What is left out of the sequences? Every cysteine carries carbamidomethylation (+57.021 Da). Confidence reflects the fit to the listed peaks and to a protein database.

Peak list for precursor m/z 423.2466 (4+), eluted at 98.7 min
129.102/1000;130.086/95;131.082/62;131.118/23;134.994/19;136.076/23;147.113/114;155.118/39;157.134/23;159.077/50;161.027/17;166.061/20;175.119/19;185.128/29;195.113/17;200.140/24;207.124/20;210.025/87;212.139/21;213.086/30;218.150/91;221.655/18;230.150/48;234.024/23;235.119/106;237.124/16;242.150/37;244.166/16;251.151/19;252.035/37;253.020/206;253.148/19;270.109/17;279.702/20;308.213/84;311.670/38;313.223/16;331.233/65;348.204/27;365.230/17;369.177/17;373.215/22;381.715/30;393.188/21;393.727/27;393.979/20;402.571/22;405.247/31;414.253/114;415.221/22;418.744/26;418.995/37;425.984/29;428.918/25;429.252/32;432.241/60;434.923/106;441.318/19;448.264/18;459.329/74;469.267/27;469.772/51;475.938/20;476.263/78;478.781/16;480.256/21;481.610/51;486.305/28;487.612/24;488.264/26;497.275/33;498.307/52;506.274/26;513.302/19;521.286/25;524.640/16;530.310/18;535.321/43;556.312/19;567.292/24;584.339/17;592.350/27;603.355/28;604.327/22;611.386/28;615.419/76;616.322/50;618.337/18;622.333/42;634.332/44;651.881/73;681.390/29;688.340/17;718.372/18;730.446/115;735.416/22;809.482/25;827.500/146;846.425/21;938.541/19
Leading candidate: TKGTPHIQPN[Deamidated]GVKIAK (0.99)
Precursor mass error: -0.0 ppm
Intensity explained: 61%
Bond coverage: 14 of 15
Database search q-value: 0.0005
Precursor neutral mass: 1688.957 Da
Annotation: [(129.102, "y1-H2O"), (130.086, "y1-NH3"), (147.113, "y1"), (200.140, "y2-H2O"), (212.139, "b2-H2O"), (218.150, "y2"), (221.655, "y4-NH3²⁺"), (230.150, "b2"), (270.109, "internal PN[Deamidated]G"), (279.702, "y5²⁺"), (308.213, "y6²⁺"), (311.670, "b6²⁺"), (313.223, "y3-H2O"), (331.233, "y3"), (348.204, "internal PHI"), (369.177, "internal PN[Deamidated]GV"), (393.188, "internal GTPH"), (402.571, "y11³⁺"), (414.253, "y8²⁺"), (418.744, "precursor-H2O⁴⁺"), (418.995, "precursor-NH3⁴⁺"), (432.241, "b8²⁺"), (434.923, "y12³⁺"), (441.318, "y4-H2O"), (459.329, "y4"), (469.772, "y9-NH3²⁺"), (476.263, "internal PHIQ"), (487.612, "y14³⁺"), (497.275, "internal PN[Deamidated]GVK"), (530.310, "y15³⁺"), (603.355, "y11²⁺"), (604.327, "b6-H2O"), (615.419, "y6"), (616.322, "b12²⁺"), (622.333, "b6"), (651.881, "y12²⁺"), (688.340, "internal PHIQPN[Deamidated]"), (730.446, "y7"), (735.416, "b7"), (827.500, "y8")]

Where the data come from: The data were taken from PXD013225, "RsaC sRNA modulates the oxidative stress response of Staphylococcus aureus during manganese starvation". Source species: Staphylococcus aureus. The study examines how the atypical small RNA RsaC of Staphylococcus aureus controls the oxidative stress response, manganese import and nutritional immunity. Label-free proteomics compared cytoplasmic proteins of tested strains grown for 6 h in BHI or in manganese-depleted (chelex-treated) BHI with or without added MnCl2. Sample details: material: cytoplasmic proteins; method: label-free nanoLC-MS/MS. The peptides come from proteins digested with trypsin.